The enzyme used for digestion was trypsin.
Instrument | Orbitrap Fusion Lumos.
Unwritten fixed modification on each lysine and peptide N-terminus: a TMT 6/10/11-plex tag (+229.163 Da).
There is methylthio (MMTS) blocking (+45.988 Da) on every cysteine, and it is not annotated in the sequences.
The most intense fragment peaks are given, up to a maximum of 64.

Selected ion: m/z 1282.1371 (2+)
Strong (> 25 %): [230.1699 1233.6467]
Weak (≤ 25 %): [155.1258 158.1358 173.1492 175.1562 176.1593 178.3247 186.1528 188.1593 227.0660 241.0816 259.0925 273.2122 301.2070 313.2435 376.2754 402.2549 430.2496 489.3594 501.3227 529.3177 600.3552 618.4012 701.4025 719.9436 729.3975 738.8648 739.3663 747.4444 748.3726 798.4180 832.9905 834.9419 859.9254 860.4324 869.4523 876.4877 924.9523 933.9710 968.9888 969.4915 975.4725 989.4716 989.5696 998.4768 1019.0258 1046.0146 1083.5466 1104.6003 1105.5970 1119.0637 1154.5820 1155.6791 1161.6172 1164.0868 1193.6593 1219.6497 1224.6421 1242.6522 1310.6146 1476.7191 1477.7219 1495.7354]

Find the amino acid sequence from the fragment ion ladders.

Precursor m/z 1282.1371, charge 2+, neutral mass 2562.260 Da.

From the C-terminus, the y series, with water plus one proton (19.018) as its origin:
y1 376.2754: +357.2576 = K(+229.16)
y2 489.3594: +113.0840 = L/I
y3 618.4012: +129.0418 = E
y4 747.4444: +129.0432 = E
y5 876.4877: +129.0433 = E
y6 989.5696: +113.0819 = L/I
y7 1104.6003: +115.0307 = D
y8 1161.6172: +57.0169 = G
y9 1310.6146: +148.9974 = C(+45.99)
From the end of the y ladder to the whole peptide (MH+): 1252.65 = an open gap

For the b series, read from the N-terminus and start from a proton (1.007):
b1 301.2070: +300.1997 = A with the terminal +229.16
b2 430.2496: +129.0426 = E
b3 529.3177: +99.0681 = V
b4 600.3552: +71.0375 = A
b5 729.3975: +129.0423 = E

Across the two ladders, b 729.3975 to the complement of y 1310.6146: 524.26 = an open gap

Combined: AEVAE<524.26>CGDLEEELK. These steps give only the mass of each gap. L = Leu or Ile.

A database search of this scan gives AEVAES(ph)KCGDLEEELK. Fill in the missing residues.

S(ph)K(tmt) weighs 524.256, for the gap of 524.26.
The peptide's calculated mass is 2562.257 Da.

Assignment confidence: 99%
Fragment assignments: [(230.1699, "whole tag"), (273.2122, "a1"), (301.2070, "b1"), (376.2754, "y1"), (402.2549, "a2"), (430.2496, "b2"), (489.3594, "y2"), (501.3227, "a3"), (529.3177, "b3"), (600.3552, "b4"), (618.4012, "y3"), (701.4025, "a5"), (729.3975, "b5"), (738.8648, "b10-H3PO4++"), (739.3663, "b10-H3PO4++ M+1"), (747.4444, "y4"), (798.4180, "b6-H3PO4"), (859.9254, "b12-H3PO4++"), (860.4324, "b12-H3PO4++ M+1"), (876.4877, "y5"), (968.9888, "y13-H3PO4++"), (989.5696, "y6"), (1104.6003, "y7"), (1105.5970, "y7 M+1"), (1155.6791, "b7-H3PO4"), (1161.6172, "y8"), (1310.6146, "y9"), (1476.7191, "b10-H3PO4"), (1477.7219, "b10-H3PO4 M+1")]